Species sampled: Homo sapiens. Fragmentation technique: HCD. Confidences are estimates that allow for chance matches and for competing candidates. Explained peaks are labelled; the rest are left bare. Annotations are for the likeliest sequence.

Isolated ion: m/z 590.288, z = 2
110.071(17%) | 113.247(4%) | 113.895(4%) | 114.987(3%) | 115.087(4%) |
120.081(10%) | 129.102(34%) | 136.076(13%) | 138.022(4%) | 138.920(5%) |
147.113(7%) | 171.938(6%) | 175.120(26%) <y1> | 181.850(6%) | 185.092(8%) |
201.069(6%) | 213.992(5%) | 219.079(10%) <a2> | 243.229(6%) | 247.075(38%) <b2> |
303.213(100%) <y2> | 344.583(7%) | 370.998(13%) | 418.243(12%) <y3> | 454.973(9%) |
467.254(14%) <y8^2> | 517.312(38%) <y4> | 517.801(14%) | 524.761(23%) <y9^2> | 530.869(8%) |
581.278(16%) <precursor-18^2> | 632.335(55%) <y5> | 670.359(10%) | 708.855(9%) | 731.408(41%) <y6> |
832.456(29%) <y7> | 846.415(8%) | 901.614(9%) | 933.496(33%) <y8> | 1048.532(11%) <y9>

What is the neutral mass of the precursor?
Applying (m/z − 1.00728) × 2 yields 1178.561 Da.

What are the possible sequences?
MDTTVDVDKR (confident)